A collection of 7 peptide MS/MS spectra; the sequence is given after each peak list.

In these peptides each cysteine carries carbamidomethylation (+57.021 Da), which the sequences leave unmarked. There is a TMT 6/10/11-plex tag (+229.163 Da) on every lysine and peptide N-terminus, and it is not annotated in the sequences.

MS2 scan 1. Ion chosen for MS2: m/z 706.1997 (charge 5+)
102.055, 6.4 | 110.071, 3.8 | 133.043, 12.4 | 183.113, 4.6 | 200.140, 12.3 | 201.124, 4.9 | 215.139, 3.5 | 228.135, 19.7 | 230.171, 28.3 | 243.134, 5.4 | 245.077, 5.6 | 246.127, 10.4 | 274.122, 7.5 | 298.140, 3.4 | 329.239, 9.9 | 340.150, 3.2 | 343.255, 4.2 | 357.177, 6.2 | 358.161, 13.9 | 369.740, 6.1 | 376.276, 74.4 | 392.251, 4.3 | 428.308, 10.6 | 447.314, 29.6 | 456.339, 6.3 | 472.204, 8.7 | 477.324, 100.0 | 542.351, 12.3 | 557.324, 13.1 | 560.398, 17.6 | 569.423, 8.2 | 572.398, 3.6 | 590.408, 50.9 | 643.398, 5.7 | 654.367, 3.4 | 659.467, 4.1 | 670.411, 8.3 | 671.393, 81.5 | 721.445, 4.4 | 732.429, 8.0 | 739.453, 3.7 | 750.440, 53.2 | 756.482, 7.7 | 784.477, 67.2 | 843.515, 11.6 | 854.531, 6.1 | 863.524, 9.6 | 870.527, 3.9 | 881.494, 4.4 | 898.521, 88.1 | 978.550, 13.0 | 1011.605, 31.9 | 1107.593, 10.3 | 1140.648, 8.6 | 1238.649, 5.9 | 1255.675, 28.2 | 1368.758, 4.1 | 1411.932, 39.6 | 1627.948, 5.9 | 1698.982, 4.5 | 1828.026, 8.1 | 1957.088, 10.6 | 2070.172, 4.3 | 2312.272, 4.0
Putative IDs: {"QAQILASEAEKAEQINQAAGEASAVLAK": "fairly confident"}
Theoretical neutral mass: 3525.9611 Da
Bond coverage: 11 of 27
Source protein: Stomatin-like protein 2, mitochondrial (STOML2, Q9UJZ1)
Location: 223-250
Precursor neutral mass: 3525.962 Da
Order not shown by the fragments: Q1-Q3, L5-A6, S7-K11, I15-A24
Peak identities: 102.055 (Imm-E); 230.171 (cleaved tag); 376.276 (y1); 447.314 (y2); 557.324 (b3); 560.398 (y3); 659.467 (y4); 670.411 (b4); 854.531 (b6); 978.550 (b14^2+); 1627.948 (b11); 1698.982 (b12); 1828.026 (b13)

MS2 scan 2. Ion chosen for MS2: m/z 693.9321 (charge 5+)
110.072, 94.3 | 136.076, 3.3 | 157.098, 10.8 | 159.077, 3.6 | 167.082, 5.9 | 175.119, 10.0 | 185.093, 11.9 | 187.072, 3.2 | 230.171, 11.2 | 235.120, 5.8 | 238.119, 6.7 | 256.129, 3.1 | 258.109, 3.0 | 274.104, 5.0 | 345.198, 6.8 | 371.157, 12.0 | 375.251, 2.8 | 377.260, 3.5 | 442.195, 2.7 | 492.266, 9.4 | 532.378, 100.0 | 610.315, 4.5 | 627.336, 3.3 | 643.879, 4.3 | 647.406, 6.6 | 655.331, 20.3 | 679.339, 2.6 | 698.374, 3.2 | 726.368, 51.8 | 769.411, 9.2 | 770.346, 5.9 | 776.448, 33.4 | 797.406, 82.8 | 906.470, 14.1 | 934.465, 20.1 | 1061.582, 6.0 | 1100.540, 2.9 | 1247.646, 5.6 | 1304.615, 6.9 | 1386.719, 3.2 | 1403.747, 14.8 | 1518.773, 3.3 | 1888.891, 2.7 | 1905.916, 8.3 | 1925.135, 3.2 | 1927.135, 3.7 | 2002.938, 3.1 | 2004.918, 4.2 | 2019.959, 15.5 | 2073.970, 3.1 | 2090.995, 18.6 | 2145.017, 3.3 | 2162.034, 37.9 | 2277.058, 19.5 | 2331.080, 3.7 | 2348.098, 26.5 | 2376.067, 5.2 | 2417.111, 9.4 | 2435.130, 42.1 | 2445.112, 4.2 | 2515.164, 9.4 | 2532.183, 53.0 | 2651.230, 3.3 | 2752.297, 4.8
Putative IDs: {"DFYAAHPSADAANGSNEDRGEVADEDKR": "confident"}
Theoretical neutral mass: 3464.6235 Da
Bond coverage: 21 of 27
Source protein: Polycomb complex protein BMI-1 (BMI1, P35226)
Location: 96-123
Precursor neutral mass: 3464.624 Da
Order not shown by the fragments: G14-E17, G20-E21, V22-D24
Peak identities: 110.072 (Imm-H); 136.076 (Imm-Y); 157.098 (internal PS-CO); 159.077 (internal SA); 167.082 (internal PS-H2O); 175.119 (y1); 185.093 (internal PS); 187.072 (internal AD); 230.171 (cleaved tag); 235.120 (internal HP); 238.119 (internal PSA-H2O); 256.129 (internal PSA); 258.109 (internal ADA); 274.104 (internal SAD); 345.198 (b1); 371.157 (internal PSAD); 442.195 (internal PSADA); 492.266 (b2); 532.378 (y2); 627.336 (a3); 647.406 (y3); 655.331 (b3); 698.374 (a4); 726.368 (b4); 769.411 (a5); 776.448 (y4); 797.406 (b5); 906.470 (a6); 934.465 (b6); 1061.582 (y7); 1100.540 (b8-H2O); 1247.646 (y9); 1304.615 (b10); 1386.719 (y10-NH3); 1403.747 (y10); 1518.773 (y11); 1888.891 (y15-NH3); 1905.916 (y15); 2002.938 (y16-NH3); 2019.959 (y16); 2073.970 (y17-NH3); 2090.995 (y17); 2145.017 (y18-NH3); 2162.034 (y18); 2277.058 (y19); 2331.080 (y20-NH3); 2348.098 (y20); 2417.111 (y21-H2O); 2435.130 (y21); 2515.164 (y22-NH3); 2532.183 (y22); 2651.230 (y23-H2O)

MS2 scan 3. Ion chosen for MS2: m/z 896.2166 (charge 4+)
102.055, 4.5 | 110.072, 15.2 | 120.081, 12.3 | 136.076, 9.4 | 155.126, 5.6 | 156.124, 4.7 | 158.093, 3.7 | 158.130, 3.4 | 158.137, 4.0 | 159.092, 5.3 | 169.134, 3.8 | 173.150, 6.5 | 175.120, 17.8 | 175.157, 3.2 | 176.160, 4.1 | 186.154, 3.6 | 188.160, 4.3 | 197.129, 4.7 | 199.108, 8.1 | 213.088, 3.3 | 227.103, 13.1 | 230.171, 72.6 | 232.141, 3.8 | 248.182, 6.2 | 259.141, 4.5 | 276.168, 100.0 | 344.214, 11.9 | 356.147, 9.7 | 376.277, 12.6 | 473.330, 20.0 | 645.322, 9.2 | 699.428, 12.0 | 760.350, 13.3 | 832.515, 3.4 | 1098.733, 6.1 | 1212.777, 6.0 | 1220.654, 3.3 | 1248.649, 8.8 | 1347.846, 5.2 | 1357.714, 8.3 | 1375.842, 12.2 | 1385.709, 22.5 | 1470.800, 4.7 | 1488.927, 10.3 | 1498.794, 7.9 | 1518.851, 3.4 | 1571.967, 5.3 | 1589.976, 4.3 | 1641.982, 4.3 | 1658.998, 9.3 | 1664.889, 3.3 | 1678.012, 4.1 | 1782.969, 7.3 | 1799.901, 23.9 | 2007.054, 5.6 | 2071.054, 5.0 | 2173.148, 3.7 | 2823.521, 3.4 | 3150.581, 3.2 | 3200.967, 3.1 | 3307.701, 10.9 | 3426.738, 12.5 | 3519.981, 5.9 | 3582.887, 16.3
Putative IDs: {"NWDDMKHLWDYTFGPEKLNIDTR": "fairly confident"}
Theoretical neutral mass: 3580.8382 Da
Bond coverage: 10 of 22
Source protein: Actin-related protein 2 (ACTR2, P61160)
Location: 81-103
Precursor neutral mass: 3580.837 Da
Order not shown by the fragments: W2-D3, M5-K6, W9-D10, Y11-T12, F13-D21
Peak identities: 102.055 (Imm-E); 110.072 (Imm-H); 120.081 (Imm-F); 136.076 (Imm-Y); 158.093 (y1-NH3); 159.092 (Imm-W); 175.120 (y1); 199.108 (internal PE-CO); 227.103 (internal PE); 230.171 (cleaved tag); 259.141 (y2-NH3); 276.168 (y2); 344.214 (b1); 645.322 (b3); 760.350 (b4); 1220.654 (a6); 1248.649 (b6); 1357.714 (a7); 1385.709 (b7); 1470.800 (a8); 1498.794 (b8); 1518.851 (y11); 1782.969 (y13); 1799.901 (b10)

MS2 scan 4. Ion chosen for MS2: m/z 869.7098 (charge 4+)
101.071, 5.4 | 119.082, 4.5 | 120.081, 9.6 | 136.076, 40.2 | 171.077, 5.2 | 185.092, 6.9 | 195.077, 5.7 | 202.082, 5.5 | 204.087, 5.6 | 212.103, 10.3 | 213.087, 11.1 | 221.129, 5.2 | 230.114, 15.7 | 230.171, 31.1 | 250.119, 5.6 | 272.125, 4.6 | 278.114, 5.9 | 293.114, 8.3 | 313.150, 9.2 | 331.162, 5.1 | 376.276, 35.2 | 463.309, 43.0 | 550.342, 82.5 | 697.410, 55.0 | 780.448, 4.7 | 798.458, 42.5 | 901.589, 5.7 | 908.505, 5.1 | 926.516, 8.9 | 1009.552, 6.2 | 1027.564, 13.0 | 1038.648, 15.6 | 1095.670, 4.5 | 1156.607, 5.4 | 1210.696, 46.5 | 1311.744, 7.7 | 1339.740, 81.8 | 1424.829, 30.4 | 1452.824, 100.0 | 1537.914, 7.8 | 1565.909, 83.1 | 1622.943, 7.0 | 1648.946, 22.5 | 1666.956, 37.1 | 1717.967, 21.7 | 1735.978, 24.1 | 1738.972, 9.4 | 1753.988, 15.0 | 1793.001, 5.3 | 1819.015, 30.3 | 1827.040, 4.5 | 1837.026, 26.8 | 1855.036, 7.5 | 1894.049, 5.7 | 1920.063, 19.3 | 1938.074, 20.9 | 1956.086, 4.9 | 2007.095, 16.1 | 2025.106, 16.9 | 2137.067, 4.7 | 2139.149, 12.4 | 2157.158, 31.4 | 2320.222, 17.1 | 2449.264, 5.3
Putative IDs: {"TVNKHGDEIITSTTSNYETQTFSSK": "confident"}
Theoretical neutral mass: 3474.8087 Da
Bond coverage: 20 of 24
Source protein: Pre-mRNA-processing-splicing factor 8 (PRPF8, Q6P2Q9)
Location: 2046-2070
Precursor neutral mass: 3474.810 Da
Order not shown by the fragments: T1-K4, S15-N16
Peak identities: 101.071 (Imm-Q); 120.081 (Imm-F); 136.076 (Imm-Y); 202.082 (internal SN); 212.103 (internal TQ-H2O); 230.114 (internal TQ); 230.171 (cleaved tag); 250.119 (internal NY-CO); 278.114 (internal NY); 293.114 (internal YE); 313.150 (internal TQT-H2O); 331.162 (internal TQT); 376.276 (y1); 463.309 (y2); 550.342 (y3); 697.410 (y4); 780.448 (y5-H2O); 798.458 (y5); 901.589 (b4); 908.505 (y6-H2O); 926.516 (y6); 1009.552 (y7-H2O); 1027.564 (y7); 1038.648 (b5); 1095.670 (b6); 1156.607 (y8); 1210.696 (b7); 1311.744 (a8); 1339.740 (b8); 1424.829 (a9); 1452.824 (b9); 1537.914 (a10); 1565.909 (b10); 1648.946 (b11-H2O); 1666.956 (b11); 1735.978 (b12-H2O); 1753.988 (b12); 1827.040 (a13); 1837.026 (b13-H2O); 1855.036 (b13); 1938.074 (b14-H2O); 1956.086 (b14); 2025.106 (b15-H2O); 2139.149 (b16-H2O); 2157.158 (b16); 2320.222 (b17); 2449.264 (b18)

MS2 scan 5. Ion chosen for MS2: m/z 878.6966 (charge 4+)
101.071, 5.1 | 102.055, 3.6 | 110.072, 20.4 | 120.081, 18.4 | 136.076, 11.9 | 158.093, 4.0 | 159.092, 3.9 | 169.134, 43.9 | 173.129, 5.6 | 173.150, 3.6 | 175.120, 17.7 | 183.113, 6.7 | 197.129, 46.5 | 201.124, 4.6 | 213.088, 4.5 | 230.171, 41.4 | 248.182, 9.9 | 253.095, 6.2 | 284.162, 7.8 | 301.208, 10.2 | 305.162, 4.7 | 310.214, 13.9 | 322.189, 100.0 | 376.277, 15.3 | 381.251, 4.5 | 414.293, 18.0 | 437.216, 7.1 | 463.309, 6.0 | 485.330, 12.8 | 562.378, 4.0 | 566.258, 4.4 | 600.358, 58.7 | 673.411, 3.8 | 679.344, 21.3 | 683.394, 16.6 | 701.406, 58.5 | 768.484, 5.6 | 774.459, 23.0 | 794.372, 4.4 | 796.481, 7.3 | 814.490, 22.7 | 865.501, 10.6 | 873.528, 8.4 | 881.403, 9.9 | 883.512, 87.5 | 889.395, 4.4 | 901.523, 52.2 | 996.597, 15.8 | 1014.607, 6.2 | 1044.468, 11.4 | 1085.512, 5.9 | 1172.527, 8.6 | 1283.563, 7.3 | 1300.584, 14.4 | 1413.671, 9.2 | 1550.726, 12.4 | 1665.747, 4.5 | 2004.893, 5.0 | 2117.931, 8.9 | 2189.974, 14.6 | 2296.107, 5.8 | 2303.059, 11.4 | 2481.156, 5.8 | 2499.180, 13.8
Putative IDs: {"AIADTLSIPVIANGGSHDHIQQYSDIEDFR": "confident"}
Theoretical neutral mass: 3510.7582 Da
Bond coverage: 22 of 29
Source protein: tRNA-dihydrouridine(20) synthase [NAD(P)+]-like (DUS2, Q9NX74)
Location: 202-231
Precursor neutral mass: 3510.757 Da
Order not shown by the fragments: P9-A12, N13-H17
Peak identities: 101.071 (Imm-Q); 102.055 (Imm-E); 110.072 (Imm-H); 120.081 (Imm-F); 136.076 (Imm-Y); 158.093 (y1-NH3); 169.134 (internal PV-CO); 173.129 (internal LS-CO); 175.120 (y1); 183.113 (internal LS-H2O); 197.129 (internal PV); 201.124 (internal LS); 230.171 (cleaved tag); 253.095 (internal HD); 301.208 (b1); 305.162 (y2-NH3); 310.214 (internal IPV); 322.189 (y2); 381.251 (internal PVIA); 414.293 (b2); 437.216 (y3); 485.330 (b3); 566.258 (y4); 600.358 (b4); 673.411 (a5); 679.344 (y5); 683.394 (b5-H2O); 701.406 (b5); 794.372 (y6); 796.481 (b6-H2O); 814.490 (b6); 873.528 (a7); 881.403 (y7); 883.512 (b7-H2O); 901.523 (b7); 996.597 (b8-H2O); 1014.607 (b8); 1044.468 (y8); 1172.527 (y9); 1283.563 (y10-NH3); 1300.584 (y10); 1413.671 (y11); 1550.726 (y12); 1665.747 (y13); 2117.931 (y18); 2481.156 (y22-NH3)

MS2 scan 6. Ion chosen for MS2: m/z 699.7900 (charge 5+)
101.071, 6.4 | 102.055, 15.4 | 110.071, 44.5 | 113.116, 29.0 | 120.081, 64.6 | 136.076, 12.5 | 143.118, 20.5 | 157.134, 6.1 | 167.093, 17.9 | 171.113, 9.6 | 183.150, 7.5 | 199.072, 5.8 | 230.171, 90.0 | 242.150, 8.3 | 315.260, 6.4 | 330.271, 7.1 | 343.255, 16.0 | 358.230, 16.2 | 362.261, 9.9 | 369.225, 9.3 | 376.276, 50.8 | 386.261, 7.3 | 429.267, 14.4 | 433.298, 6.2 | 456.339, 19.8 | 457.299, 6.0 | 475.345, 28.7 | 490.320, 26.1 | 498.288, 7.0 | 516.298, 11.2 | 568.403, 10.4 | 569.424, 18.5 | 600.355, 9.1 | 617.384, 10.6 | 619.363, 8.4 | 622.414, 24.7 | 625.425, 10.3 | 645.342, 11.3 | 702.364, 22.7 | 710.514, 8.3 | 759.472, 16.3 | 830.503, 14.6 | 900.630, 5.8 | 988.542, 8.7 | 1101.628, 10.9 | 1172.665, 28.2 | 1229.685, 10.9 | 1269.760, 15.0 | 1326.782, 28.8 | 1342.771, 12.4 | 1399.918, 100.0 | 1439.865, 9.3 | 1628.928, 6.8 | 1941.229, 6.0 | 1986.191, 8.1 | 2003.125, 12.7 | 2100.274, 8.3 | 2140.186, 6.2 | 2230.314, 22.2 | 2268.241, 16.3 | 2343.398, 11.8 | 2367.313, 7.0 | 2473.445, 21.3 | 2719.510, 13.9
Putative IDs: {"LNVTEQEKIDKLMIEMDGTENK": "fairly confident"}
Theoretical neutral mass: 3493.9183 Da
Bond coverage: 9 of 21
Source protein: Alpha-enolase (ENO1, P06733)
Location: 82-103
Precursor neutral mass: 3493.914 Da
Order not shown by the fragments: V3-D10, L12-M13, E15-T19
Peak identities: 101.071 (Imm-Q); 102.055 (Imm-E); 230.171 (cleaved tag); 315.260 (a1); 343.255 (b1); 376.276 (y1); 457.299 (b2); 490.320 (y2); 619.363 (y3); 1628.928 (b10); 1986.191 (b11); 2230.314 (b13); 2343.398 (b14)

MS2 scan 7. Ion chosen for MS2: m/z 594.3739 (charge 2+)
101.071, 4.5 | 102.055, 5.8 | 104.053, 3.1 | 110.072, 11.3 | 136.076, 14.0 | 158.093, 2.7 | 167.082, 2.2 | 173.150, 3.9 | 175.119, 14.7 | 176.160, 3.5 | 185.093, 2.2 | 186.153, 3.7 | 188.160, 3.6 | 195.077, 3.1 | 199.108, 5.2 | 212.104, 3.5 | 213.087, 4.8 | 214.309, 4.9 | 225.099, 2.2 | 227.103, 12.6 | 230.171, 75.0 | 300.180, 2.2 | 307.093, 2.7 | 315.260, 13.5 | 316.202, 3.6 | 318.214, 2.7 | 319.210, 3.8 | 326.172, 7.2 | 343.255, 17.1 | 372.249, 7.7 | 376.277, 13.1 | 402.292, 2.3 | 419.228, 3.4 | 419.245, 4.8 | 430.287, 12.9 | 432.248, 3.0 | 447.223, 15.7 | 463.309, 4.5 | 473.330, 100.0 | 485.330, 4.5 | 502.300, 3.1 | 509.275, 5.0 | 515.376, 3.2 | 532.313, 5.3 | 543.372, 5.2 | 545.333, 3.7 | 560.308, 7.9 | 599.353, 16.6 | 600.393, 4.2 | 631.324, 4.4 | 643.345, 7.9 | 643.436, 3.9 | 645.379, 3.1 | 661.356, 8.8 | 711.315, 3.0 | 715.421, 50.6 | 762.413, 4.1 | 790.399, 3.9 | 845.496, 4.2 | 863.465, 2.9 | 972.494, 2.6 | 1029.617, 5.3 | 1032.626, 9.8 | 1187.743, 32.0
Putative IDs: {"LSLGDPK": "fairly confident"}
Theoretical neutral mass: 1186.7327 Da
Bond coverage: 6 of 6
Source protein: Insulin receptor substrate 1 (IRS1, P35568)
Location: 861-867
Precursor neutral mass: 1186.733 Da
Order not shown by the fragments: none
Peak identities: 230.171 (cleaved tag); 315.260 (a1); 343.255 (b1); 376.277 (y1); 402.292 (a2); 430.287 (b2); 473.330 (y2); 515.376 (a3); 543.372 (b3); 600.393 (b4); 645.379 (y4); 715.421 (b5); 845.496 (y6); 1187.743 (parent)

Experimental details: Origin (species): Homo sapiens. The peptides result from digestion with trypsin. Run on Q Exactive HF-X. Peaks come from MaxQuant's processed lists, in which most multiply charged fragments are given as 1+.